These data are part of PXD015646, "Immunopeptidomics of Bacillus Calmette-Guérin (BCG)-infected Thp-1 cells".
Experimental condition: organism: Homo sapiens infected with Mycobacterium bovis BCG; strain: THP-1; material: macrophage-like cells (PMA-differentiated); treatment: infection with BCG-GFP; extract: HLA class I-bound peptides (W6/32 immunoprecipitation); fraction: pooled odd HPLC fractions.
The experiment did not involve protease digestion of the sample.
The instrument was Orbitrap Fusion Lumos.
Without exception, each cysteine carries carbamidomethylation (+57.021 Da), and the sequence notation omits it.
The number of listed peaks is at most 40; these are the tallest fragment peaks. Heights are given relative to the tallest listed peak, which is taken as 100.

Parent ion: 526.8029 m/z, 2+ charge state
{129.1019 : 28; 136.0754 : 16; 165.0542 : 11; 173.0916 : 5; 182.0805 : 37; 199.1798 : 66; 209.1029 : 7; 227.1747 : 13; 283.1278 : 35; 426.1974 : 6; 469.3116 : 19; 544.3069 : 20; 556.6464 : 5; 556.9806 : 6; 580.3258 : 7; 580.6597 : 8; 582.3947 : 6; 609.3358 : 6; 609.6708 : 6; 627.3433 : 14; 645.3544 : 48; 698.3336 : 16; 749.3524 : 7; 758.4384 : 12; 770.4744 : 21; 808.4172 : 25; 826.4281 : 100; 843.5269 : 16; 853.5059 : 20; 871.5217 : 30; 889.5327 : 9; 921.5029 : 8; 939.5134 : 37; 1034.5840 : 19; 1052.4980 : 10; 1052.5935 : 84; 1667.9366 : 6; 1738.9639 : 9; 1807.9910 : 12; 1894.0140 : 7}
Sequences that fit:
1. LIKKDTATY, 0.99
From protein: Putative E3 ubiquitin-protein ligase UBR7 (UBR7, Q8N806); Precursor neutral mass: 1051.591 Da; Residues the ladder does not order: K4-A7
Fragment assignments:
{129.1019 : 28 (?); 136.0754 : 16 (immonium Y); 165.0542 : 11 (?); 173.0916 : 5 (internal TA); 182.0805 : 37 (y1+); 199.1798 : 66 (a2+); 209.1029 : 7 (?); 227.1747 : 13 (b2+); 283.1278 : 35 (y2+); 426.1974 : 6 (?); 469.3116 : 19 (?); 544.3069 : 20 (?); 556.6464 : 5 (?); 556.9806 : 6 (?); 580.3258 : 7 (?); 580.6597 : 8 (?); 582.3947 : 6 (?); 609.3358 : 6 (?); 609.6708 : 6 (?); 627.3433 : 14 (?); 645.3544 : 48 (?); 698.3336 : 16 (y6+); 749.3524 : 7 (?); 758.4384 : 12 (?); 770.4744 : 21 (b7+); 808.4172 : 25 (y7-H2O+); 826.4281 : 100 (y7+); 843.5269 : 16 (a8+); 853.5059 : 20 (b8-H2O+); 871.5217 : 30 (b8+); 889.5327 : 9 (?); 921.5029 : 8 (y8-H2O+); 939.5134 : 37 (y8+); 1034.5840 : 19 (?); 1052.4980 : 10 (?); 1052.5935 : 84 (prec+); 1667.9366 : 6 (?); 1738.9639 : 9 (?); 1807.9910 : 12 (?); 1894.0140 : 7 (?)}